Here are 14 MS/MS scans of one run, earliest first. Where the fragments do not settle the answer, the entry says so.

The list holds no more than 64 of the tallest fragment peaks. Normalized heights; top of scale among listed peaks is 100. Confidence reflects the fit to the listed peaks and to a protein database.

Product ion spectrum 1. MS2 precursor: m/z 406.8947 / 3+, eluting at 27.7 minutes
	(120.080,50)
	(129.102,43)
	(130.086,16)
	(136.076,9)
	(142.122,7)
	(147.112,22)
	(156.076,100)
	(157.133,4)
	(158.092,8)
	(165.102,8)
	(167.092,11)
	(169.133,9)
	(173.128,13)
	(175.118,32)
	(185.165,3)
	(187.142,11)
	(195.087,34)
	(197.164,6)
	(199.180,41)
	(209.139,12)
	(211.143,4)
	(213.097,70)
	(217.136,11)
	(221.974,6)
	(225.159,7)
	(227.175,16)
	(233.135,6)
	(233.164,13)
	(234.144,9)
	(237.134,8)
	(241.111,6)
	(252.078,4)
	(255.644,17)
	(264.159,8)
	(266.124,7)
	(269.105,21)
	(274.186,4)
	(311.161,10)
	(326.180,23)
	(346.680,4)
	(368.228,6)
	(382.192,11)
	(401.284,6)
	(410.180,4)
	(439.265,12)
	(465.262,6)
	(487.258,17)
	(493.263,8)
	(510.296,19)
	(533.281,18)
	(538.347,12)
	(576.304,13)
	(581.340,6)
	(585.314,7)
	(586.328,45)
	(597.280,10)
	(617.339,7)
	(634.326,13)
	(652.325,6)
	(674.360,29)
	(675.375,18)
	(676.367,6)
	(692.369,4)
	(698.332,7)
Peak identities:
156.076	y1
195.087	y2-H2O
213.097	y2
225.159	b2-NH3
255.644	b4(2+)
311.161	b5-NH3(2+)
326.180	y3
346.680	b6-NH3(2+)
382.192	int(LMH)
439.265	y4
493.263	b4-NH3
581.340	y6
Candidates:
* KLMHQAALLGH - almost certain, 99%
Modified residues: none | Share of listed intensity explained: 31%

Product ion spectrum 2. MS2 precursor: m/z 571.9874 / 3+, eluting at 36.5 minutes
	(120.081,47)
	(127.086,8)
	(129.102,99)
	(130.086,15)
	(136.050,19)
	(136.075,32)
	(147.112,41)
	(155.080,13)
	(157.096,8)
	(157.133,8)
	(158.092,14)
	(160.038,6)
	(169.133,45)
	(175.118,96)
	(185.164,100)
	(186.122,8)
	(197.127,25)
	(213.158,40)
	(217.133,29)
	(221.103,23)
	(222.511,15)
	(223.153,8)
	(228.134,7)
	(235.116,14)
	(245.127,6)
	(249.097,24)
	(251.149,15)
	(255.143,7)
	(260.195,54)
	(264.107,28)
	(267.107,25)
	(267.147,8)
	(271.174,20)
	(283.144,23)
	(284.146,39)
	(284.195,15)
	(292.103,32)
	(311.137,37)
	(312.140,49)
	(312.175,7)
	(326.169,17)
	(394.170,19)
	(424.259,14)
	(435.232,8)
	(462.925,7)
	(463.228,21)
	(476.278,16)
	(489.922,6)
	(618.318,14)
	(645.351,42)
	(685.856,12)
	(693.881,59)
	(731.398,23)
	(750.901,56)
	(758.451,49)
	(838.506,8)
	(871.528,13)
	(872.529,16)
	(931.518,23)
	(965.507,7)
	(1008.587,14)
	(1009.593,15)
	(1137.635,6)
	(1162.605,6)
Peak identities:
158.092	y1-NH3
175.118	y1
185.164	a2
213.158	b2
271.174	y2-NH3
424.259	b4
462.925	y12(3+)
618.318	y5
645.351	y11(2+)
693.881	y12(2+)
731.398	y6
750.901	y13(2+)
965.507	y8
Candidates:
* LVNPPARPHLENSLR selected as M+1 - almost certain, 99%
Modified residues: none | Share of listed intensity explained: 31%

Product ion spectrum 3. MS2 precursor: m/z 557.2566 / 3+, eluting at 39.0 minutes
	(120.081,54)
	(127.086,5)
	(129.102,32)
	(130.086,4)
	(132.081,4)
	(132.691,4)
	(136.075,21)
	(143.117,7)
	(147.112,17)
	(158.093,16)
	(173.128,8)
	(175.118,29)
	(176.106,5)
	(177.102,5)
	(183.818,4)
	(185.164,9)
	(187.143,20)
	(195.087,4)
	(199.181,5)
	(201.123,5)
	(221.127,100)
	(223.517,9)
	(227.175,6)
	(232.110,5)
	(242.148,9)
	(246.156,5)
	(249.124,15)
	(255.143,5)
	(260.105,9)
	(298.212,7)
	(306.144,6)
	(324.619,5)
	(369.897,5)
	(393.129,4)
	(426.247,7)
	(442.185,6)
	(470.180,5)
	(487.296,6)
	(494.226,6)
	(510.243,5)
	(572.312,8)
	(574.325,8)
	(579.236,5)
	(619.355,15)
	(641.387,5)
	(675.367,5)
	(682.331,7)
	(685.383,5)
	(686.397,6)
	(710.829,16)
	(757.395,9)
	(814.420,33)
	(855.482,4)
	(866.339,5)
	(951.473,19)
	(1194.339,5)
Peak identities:
120.081	F immonium
158.093	y1-NH3
175.118	y1
195.087	int(GH)
221.127	a2
249.124	b2
255.143	y2-NH3
306.144	b3
426.247	y4
682.331	y13(2+)
710.829	y14(2+)
757.395	y7
814.420	y8
951.473	y9
Candidates:
* TFGMSGHHGPSFPGPR selected as M+1 - highly likely, 85%
Modified residues: none | Share of listed intensity explained: 50%

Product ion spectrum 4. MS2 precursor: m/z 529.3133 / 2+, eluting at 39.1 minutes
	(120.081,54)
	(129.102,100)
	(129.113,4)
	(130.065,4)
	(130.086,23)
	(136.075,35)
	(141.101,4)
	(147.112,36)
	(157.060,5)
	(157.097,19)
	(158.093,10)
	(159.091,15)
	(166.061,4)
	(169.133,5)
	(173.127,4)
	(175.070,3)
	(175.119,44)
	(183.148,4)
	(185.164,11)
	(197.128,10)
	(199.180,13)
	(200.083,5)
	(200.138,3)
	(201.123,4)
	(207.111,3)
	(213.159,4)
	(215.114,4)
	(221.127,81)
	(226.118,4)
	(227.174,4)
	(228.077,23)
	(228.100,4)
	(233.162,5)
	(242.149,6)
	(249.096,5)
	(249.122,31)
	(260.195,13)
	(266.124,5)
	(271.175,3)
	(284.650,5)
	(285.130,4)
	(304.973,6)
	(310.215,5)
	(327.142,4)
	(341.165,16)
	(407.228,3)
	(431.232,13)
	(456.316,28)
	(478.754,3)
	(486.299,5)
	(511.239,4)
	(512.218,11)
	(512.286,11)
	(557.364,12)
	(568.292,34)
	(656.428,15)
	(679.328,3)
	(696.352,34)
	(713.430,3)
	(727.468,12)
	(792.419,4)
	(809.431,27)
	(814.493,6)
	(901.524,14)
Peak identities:
129.102	a2
130.086	y1-NH3
147.112	y1
157.097	b2
226.118	b3-H2O
260.195	y2
456.316	y4
557.364	y5
656.428	y6
727.468	y7
814.493	y8
901.524	y9
Candidates:
* GVSSAVTPVLK - almost certain, 99%
Modified residues: none | Share of listed intensity explained: 31%

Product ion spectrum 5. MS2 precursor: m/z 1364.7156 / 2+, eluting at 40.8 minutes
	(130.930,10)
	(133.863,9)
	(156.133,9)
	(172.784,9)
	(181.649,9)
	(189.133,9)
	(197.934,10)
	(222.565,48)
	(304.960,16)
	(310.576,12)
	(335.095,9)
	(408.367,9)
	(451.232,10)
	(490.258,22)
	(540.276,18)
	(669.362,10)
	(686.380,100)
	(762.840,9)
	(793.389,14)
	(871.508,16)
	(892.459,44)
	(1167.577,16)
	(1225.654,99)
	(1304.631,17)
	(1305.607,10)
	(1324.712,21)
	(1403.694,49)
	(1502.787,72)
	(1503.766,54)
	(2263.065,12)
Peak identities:
490.258	y4
540.276	int(PQEGK)
669.362	y6-NH3
686.380	y6
793.389	b8
871.508	y8
892.459	b9
1167.577	b11
1225.654	y11
1304.631	b12
1324.712	y12
1403.694	b13
1502.787	b14
Candidates:
* ATVQGAQHVFQHVVPQEGKPVTNQK selected as M+1 - highly likely, 90%
Modified residues: none | Share of listed intensity explained: 66%

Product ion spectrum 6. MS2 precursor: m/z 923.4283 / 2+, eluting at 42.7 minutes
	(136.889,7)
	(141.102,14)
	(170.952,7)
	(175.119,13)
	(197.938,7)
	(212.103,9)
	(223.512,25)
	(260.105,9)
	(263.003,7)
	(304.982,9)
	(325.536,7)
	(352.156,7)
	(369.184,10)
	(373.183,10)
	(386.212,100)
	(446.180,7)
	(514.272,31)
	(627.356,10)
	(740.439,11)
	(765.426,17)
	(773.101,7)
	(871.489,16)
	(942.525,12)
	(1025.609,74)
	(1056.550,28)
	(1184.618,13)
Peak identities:
141.102	a2
175.119	y1
212.103	int(PN)
369.184	y3-NH3
386.212	y3
514.272	y4
627.356	y5
740.439	y6
871.489	y7
942.525	y8
1056.550	y9
1184.618	y10
Candidates:
* APGGAC(cam)M(ox)QNAMLLQPNR selected as M+1 - highly likely, 85%
* AP(ox)GGAC(cam)MQNAMLLQPNR selected as M+1 - less likely, 15%
Modified residues: carbamidomethylation on C6 and oxidation on M7 | Share of listed intensity explained: 57%

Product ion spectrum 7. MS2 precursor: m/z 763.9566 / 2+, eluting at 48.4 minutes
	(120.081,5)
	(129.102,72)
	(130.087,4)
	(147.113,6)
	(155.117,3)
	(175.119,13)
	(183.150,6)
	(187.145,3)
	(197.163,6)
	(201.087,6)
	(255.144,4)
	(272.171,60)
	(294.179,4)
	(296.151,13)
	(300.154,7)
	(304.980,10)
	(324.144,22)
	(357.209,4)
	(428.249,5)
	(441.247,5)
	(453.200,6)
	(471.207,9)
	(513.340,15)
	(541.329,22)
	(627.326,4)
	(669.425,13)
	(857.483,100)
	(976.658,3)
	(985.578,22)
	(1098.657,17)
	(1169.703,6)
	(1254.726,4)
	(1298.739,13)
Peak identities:
120.081	F immonium
175.119	y1
201.087	int(EA)
255.144	y2-NH3
272.171	y2
300.154	int(VEA)
357.209	b3
428.249	b4
513.340	a5
541.329	b5
669.425	b6
857.483	y7
985.578	y8
1098.657	y9
1169.703	y10
1254.726	b11
1298.739	y11
Candidates:
* KVEALKPLFVEPR selected as M+1 - almost certain, 99%
Modified residues: none | Share of listed intensity explained: 64%

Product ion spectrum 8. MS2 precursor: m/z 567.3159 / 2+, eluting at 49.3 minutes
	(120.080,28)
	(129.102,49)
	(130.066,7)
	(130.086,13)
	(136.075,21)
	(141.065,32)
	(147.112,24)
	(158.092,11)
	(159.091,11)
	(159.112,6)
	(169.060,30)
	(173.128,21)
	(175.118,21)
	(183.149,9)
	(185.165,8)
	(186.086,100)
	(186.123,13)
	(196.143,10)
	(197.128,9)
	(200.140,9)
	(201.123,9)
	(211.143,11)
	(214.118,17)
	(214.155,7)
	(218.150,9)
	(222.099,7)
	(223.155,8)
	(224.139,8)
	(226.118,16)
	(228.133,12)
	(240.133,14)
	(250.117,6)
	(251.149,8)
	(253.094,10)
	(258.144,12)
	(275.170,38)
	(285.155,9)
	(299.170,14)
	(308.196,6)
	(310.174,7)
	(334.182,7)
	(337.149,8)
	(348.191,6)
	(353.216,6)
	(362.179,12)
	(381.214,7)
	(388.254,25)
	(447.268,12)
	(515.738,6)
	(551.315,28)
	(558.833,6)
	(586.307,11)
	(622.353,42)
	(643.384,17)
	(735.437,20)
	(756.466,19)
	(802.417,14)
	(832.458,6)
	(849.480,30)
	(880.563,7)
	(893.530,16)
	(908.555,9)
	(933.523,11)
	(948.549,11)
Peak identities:
129.102	y1-H2O
130.086	y1-NH3
136.075	Y immonium
147.112	y1
158.092	a2
169.060	b2-NH3
186.086	b2
186.123	int(NV-CO)
200.140	y2-H2O
201.123	y2-NH3
214.118	int(NV)
218.150	y2
228.133	int(NL)
258.144	y3-NH3
275.170	y3
285.155	b3
299.170	int(NLA)
348.191	int(LAY)
388.254	y4
551.315	y5
622.353	y6
735.437	y7
832.458	y8-NH3
849.480	y8
948.549	y9
Candidates:
* ANVNLAYLGAK - almost certain, 99%
Modified residues: none | Share of listed intensity explained: 56%

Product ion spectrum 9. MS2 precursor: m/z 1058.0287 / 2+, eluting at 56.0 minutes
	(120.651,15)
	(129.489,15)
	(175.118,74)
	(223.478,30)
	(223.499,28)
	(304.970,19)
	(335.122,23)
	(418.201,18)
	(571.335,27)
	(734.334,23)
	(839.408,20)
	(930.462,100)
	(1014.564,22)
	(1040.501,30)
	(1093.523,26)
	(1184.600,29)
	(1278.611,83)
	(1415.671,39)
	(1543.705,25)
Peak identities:
175.118	y1
571.335	b5
734.334	y5
930.462	y7
1093.523	y8
1184.600	b10
1278.611	y10
1415.671	y11
1543.705	y12
Candidates:
* KTLLDQHGQYPVWMNQR selected as M+1 - highly likely, 90%
Modified residues: none | Share of listed intensity explained: 66%

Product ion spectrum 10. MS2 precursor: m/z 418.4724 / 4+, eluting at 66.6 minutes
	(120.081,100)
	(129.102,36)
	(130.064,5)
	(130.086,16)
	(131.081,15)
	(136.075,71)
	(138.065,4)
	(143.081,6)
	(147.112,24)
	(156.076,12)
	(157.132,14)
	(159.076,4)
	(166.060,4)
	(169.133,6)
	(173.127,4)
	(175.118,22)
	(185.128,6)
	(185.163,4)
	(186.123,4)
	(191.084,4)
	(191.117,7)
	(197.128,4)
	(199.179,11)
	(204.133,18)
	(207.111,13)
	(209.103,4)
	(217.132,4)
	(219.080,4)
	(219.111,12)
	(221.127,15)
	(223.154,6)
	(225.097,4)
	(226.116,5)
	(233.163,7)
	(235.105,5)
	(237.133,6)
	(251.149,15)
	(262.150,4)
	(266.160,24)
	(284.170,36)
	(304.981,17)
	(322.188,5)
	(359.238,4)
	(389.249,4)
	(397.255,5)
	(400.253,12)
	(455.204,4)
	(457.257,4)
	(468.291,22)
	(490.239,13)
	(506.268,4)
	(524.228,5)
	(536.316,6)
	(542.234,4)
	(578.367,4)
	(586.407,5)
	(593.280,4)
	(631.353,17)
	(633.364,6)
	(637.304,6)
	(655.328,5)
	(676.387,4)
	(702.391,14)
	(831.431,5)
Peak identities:
129.102	y1-H2O
130.086	y1-NH3
131.081	a2
136.075	Y immonium
147.112	y1
159.076	b2
266.160	y2-H2O
284.170	y2
322.188	int(ALH)
397.255	y3
455.204	int(SMVH)
468.291	y4
631.353	y5
702.391	y6
831.431	y7
Candidates:
* ASMVHSLIEAYALHK selected as M+1 - almost certain, 99%
Modified residues: none | Share of listed intensity explained: 40%

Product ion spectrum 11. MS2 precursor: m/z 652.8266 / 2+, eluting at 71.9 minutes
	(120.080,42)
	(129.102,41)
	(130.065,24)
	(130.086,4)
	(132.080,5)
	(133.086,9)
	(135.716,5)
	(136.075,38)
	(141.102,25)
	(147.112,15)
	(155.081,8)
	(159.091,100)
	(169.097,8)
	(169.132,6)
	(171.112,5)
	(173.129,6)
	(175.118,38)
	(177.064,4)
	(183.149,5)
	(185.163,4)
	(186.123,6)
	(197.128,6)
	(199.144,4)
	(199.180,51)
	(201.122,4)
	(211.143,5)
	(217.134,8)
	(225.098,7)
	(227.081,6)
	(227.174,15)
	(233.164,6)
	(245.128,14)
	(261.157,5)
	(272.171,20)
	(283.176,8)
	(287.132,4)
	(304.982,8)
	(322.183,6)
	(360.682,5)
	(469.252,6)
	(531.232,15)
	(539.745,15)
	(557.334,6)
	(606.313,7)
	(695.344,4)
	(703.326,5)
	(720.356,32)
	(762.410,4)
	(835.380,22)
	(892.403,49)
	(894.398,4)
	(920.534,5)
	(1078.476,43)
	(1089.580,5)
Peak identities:
120.080	F immonium
159.091	W immonium
175.118	y1
199.180	a2
227.174	b2
322.183	y2
360.682	y5(2+)
469.252	y3
531.232	y8-NH3(2+)
539.745	y8(2+)
606.313	y4
703.326	y5-NH3
720.356	y5
835.380	y6
892.403	y7
1078.476	y8
Candidates:
* ILWGN(deam)NHFFR - almost certain, 99%
Modified residues: deamidation on N5 | Share of listed intensity explained: 56%

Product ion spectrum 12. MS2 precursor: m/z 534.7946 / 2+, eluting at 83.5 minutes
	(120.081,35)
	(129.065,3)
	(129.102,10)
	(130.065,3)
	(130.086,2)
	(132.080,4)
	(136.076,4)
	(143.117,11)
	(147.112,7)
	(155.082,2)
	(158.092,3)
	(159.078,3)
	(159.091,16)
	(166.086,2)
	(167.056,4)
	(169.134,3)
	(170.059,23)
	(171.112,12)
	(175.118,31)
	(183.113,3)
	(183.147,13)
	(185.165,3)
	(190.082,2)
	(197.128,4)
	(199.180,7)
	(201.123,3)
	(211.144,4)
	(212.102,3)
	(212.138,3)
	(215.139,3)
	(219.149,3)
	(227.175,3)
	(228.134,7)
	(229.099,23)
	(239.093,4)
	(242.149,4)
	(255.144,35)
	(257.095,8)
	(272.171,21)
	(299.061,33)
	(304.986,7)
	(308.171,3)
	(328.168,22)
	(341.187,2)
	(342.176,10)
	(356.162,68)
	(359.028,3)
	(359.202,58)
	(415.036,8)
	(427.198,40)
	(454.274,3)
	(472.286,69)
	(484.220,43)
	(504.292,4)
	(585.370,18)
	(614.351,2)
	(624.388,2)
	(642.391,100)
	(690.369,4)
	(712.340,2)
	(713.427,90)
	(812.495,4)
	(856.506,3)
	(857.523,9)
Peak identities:
129.065	int(AG)
143.117	int(VA-CO)
158.092	y1-NH3
171.112	int(VA)
175.118	y1
183.113	int(LS-H2O)
199.180	int(LL-CO)
201.123	int(LS)
227.175	int(LL)
228.134	int(VAG)
229.099	a2
242.149	int(AGL)
255.144	y2-NH3
257.095	b2
272.171	y2
328.168	a3
342.176	y3-NH3
356.162	b3
359.202	y3
427.198	b4
454.274	y4-H2O
472.286	y4
484.220	b5
585.370	y5
642.391	y6
713.427	y7
812.495	y8
Candidates:
* C(pyrocam)LVAGLLSPR - more likely than not, 75%

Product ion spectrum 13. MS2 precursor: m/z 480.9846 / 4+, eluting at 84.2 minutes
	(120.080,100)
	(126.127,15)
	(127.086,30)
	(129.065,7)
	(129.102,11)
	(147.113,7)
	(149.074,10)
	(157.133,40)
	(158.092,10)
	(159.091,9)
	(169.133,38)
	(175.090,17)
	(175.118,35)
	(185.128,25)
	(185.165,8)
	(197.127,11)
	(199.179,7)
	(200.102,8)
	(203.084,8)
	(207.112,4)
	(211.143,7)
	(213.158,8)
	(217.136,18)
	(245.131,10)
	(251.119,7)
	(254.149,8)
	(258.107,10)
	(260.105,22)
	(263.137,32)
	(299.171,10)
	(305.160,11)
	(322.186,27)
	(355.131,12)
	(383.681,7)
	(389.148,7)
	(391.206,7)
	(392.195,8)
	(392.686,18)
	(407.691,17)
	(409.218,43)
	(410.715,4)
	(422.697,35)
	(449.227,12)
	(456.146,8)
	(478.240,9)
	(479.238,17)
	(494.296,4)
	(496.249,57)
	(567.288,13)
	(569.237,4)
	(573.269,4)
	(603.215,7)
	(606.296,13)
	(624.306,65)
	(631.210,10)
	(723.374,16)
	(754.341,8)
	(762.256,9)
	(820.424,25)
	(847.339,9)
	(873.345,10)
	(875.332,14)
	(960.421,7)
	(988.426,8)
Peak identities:
120.080	F immonium
129.065	int(GA)
157.133	a2
158.092	y1-NH3
169.133	int(PV-CO)
175.090	int(AM-CO)
175.118	y1
185.128	b2
197.127	int(PV)
203.084	int(AM)
211.143	int(LP)
217.136	int(MI-CO)
245.131	int(MI)
254.149	int(PVG)
260.105	int(MQ)
305.160	y2-NH3
322.186	y2
391.206	y3-H2O
392.195	y3-NH3
409.218	y3
410.715	y8(2+)
478.240	y4-H2O
496.249	y4
567.288	y5
606.296	y6-H2O
624.306	y6
723.374	y7
820.424	y8
847.339	a7
875.332	b7
Candidates:
* LAMQEFMILPVGASSFR and an aluminium ion in place of three protons (+23.958 Da), position not fixed by the fragments - highly likely, 90%

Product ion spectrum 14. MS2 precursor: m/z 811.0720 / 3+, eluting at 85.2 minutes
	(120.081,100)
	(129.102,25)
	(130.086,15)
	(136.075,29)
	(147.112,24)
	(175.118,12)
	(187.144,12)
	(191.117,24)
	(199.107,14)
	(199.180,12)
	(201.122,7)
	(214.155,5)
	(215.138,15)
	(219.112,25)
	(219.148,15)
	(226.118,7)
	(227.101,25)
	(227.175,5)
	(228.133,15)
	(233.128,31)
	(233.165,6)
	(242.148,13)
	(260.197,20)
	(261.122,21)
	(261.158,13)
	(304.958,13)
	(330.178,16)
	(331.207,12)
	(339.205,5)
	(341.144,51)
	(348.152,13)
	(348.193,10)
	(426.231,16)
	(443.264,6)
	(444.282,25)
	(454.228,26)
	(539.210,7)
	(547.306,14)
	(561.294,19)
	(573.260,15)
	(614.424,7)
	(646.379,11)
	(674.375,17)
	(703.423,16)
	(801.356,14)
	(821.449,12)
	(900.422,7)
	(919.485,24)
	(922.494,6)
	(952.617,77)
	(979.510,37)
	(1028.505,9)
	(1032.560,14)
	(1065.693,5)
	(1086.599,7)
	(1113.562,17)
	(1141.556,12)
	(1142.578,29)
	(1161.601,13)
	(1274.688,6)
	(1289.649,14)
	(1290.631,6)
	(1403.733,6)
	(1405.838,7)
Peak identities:
120.081	F immonium
136.075	Y immonium
175.118	y1
226.118	b2-NH3
330.178	b3
331.207	y3
341.144	int(ENP)
561.294	y5
573.260	b5
674.375	y6
801.356	b7
821.449	y7
900.422	b8
922.494	y8
979.510	y9
1113.562	a10
1141.556	b10
1142.578	y10
1289.649	y11
Candidates:
* NKSENPMVQLFYGTFLTEGVR selected as M+1 - almost certain, 99%
Modified residues: none | Share of listed intensity explained: 38%

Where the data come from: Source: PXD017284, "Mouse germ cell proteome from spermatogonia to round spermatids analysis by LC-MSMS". The sample comes from Mus musculus. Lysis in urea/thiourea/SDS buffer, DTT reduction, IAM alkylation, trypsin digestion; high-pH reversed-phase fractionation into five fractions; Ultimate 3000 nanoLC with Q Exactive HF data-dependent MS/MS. Conditions of this sample: material: male germ cells; fraction: fraction 5. Proteins were proteolysed with trypsin. Which instrument and fragmentation? Q Exactive HF and HCD.